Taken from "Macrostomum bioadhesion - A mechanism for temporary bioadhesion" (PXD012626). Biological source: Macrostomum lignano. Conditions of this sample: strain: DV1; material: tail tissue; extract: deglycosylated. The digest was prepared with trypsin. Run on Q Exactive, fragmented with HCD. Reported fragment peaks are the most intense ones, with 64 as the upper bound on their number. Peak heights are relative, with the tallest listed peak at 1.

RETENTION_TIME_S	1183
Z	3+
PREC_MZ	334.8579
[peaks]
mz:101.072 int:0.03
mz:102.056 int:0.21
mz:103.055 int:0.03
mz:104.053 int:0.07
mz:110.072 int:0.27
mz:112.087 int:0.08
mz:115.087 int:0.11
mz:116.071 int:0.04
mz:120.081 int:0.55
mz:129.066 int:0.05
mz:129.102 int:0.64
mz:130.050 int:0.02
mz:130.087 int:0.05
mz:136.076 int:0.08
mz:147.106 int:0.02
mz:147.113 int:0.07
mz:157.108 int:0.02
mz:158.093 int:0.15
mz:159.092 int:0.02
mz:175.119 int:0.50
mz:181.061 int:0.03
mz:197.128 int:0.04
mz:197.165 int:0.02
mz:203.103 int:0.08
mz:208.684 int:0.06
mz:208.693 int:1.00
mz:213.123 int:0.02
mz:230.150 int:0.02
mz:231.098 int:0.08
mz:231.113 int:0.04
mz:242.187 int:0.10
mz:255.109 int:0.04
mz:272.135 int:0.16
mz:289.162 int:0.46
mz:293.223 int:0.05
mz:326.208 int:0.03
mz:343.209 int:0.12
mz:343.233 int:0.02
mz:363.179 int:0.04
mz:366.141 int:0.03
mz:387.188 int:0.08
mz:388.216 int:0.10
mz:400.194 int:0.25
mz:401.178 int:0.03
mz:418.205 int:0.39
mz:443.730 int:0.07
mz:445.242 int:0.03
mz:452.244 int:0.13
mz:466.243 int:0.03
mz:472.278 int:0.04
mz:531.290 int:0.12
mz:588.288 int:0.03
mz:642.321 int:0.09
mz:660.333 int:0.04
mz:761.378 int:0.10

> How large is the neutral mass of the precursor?
1001.552 Da, which is the difference m/z − 1.00728 multiplied by 3.

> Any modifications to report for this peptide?
No, there is none to report.

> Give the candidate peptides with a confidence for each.
LKTELENR (prob. 0.99)

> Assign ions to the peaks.
175.119 -> y(1)+, 289.162 -> y(2)+, 418.205 -> y(3)+, 531.290 -> y(4)+, 660.333 -> y(5)+, 761.378 -> y(6)+, 445.242 -> y(7)++, 242.187 -> b(2)+, 343.233 -> b(3)+, 472.278 -> b(4)+, 157.108 -> y(1)-H2O+, 158.093 -> y(1)-NH3+, 272.135 -> y(2)-NH3+, 400.194 -> y(3)-H2O+, 401.178 -> y(3)-NH3+, 642.321 -> y(5)-H2O+, 326.208 -> b(3)-NH3+, 102.056 -> imm E, 112.087 -> imm R-NH3

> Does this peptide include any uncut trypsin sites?
It contains 1, located after K2.

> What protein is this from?
LTD domain-containing protein (BOX15_Mlig006649g1, A0A267FNW1), residues 308 to 315 (not unique: other genes encoding it, 9).

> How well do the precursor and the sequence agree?
Referenced to the computed m/z of 334.8575, the error is +1.3 ppm.

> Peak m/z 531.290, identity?
The peak at m/z 531.290 is the ion y(4)+, which here means the last 4 residues (LENR), charge 1+.